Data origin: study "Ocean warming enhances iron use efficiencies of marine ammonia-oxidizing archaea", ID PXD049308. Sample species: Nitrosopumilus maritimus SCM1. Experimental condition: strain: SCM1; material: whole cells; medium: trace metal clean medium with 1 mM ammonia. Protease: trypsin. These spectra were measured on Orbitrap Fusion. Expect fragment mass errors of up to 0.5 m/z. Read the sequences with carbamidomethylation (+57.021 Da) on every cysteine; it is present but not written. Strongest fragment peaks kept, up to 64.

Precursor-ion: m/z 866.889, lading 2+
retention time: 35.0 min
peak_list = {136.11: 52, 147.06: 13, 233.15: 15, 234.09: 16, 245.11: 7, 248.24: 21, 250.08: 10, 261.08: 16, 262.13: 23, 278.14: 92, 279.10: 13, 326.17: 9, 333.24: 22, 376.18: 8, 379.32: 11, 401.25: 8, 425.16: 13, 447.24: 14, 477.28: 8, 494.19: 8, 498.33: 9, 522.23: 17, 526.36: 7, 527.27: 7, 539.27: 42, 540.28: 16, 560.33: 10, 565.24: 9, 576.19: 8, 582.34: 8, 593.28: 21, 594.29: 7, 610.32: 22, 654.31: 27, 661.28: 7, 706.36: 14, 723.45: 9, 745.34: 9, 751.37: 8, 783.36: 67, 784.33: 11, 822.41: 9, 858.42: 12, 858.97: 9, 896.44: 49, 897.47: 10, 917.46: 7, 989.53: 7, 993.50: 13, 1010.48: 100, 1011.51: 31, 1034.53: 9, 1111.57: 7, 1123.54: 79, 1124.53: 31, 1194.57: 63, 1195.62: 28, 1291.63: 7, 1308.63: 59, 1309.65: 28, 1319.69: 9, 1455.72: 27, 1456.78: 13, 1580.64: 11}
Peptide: YNFNALNIEDCMTK
Conf.: 0.99
Monoisotopic mass: 1731.7596 Da; Bond coverage: 11 of 13; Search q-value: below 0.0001; Protein: Mg2 transporter protein CorA family protein (Nmar_0303, A9A415); Species: Nitrosopumilus maritimus
Identified fragments: y8 at 1010.48 | b2 at 278.14 | y9 at 1123.54 | y6 at 783.36 | y10 at 1194.57 | y11 at 1308.63 | y7 at 896.44 | y4 or b4 at 539.27 | y8 isotope at 1011.51 | y9 isotope at 1124.53 | y10 isotope at 1195.62 | y11 isotope at 1309.65 | y12 at 1455.72 | y5 at 654.31 | b5 at 610.32 | b5-NH3 at 593.28 | y2 at 248.24 | b4-NH3 or y4-NH3 at 522.23 | b2-NH3 at 261.08 | b6-NH3 at 706.36 | y8-NH3 at 993.50 | y12 isotope at 1456.78 | y1 at 147.06 | b3 at 425.16 | y6 isotope at 784.33 | y3 at 379.32 | y7 isotope at 897.47 | a2 at 250.08 | b6 at 723.45 | a5 at 582.34 | b5-NH3 isotope at 594.29 | y11-NH3 at 1291.63